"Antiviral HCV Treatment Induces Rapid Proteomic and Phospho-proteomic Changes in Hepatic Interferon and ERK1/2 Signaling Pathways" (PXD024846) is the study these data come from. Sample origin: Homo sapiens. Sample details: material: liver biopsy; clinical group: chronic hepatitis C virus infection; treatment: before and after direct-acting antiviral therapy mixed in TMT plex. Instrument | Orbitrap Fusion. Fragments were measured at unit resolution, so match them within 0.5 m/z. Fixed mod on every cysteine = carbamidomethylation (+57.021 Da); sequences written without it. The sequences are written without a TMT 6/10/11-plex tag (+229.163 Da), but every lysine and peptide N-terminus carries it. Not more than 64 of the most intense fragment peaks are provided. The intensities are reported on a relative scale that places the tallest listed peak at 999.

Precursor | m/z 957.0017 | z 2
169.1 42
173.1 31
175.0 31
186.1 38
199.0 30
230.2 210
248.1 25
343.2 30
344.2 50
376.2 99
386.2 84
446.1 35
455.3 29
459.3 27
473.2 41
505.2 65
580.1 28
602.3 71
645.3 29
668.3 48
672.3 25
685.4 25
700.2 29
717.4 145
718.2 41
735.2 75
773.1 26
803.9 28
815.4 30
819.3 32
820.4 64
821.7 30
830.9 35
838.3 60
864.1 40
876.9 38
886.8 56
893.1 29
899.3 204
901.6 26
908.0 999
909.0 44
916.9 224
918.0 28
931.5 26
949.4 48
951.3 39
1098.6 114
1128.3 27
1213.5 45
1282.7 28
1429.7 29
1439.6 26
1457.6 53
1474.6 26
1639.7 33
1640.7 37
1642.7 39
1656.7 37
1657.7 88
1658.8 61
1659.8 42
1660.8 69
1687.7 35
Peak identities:
m/z 376.2: y1
m/z 668.3: y3
m/z 1098.6: y7
m/z 1213.5: y8
m/z 386.2: b1
m/z 700.2: b3
m/z 815.4: b4
m/z 820.4: y5-H2O
m/z 1282.7: y9-H3PO4
m/z 1429.7: y10-H3PO4
m/z 602.3: b3-H3PO4
m/z 717.4: b4-H3PO4
m/z 1439.6: b10-H3PO4
m/z 672.3: a3
m/z 908.0: parent-H3PO4(2+)
m/z 718.2: b4-H3PO4+i
Suggested sequence: RFS[+79.9663]DFLGLYEK (confidence 99%)
Modifications: phosphorylation on S3
Formula: C81[13C]8H136N17[15N]2O25P
Calculated monoisotopic mass: 1911.9901 Da
Mass error: -0.7 ppm
Matched intensity: 44%
From protein: Sorting nexin-1 (SNX1, Q13596)
Protein positions: 186-196